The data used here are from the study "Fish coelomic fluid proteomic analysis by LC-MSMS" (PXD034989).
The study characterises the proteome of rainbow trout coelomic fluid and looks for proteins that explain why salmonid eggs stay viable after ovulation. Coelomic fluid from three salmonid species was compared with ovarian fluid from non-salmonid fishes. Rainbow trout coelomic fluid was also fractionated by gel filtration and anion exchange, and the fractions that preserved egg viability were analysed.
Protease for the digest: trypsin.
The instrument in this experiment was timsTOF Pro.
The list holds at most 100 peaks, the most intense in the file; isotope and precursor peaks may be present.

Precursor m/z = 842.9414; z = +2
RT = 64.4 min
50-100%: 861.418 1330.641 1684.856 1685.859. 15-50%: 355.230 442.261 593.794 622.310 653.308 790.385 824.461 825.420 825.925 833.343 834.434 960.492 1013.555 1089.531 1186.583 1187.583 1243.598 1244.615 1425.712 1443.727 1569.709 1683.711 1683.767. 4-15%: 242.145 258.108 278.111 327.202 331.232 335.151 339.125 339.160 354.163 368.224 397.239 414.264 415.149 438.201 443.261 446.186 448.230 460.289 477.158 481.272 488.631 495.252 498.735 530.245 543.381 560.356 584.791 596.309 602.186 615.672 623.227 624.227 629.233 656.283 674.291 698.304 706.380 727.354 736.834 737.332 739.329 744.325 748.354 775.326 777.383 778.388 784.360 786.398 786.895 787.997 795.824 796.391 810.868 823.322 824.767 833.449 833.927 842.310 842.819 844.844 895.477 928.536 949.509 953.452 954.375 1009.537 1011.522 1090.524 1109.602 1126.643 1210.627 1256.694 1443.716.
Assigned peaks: [(335.151, "y2"), (448.230, "y3"), (790.385, "y6"), (861.418, "y7"), (960.492, "y8"), (1089.531, "y9"), (1186.583, "y10"), (593.794, "y10++"), (1243.598, "y11"), (622.310, "y11++"), (1330.641, "y12"), (1443.727, "y13"), (786.398, "y14++"), (242.145, "b2"), (355.230, "b3"), (442.261, "b4"), (824.461, "b8"), (895.477, "b9"), (1009.537, "b10"), (584.791, "y10-H2O++"), (1425.712, "y13-H2O"), (777.383, "y14-H2O++"), (481.272, "b5-H2O"), (833.927, "parent-H2O++"), (834.434, "parent-NH3++"), (1684.856, "parent"), (443.261, "b4 iso1"), (786.895, "y14++ iso1"), (1187.583, "y10 iso1"), (1685.859, "parent iso1")]
Candidates:
#1 LQLSGPEVANVELC[+57.0215]R [99%]
Molecular formula: C71H121N21O24S; Calculated mass: 1683.8614 Da; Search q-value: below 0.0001; Observed mass: 1683.868 Da; Residues whose order the peaks leave open: V11-E12, C14-R15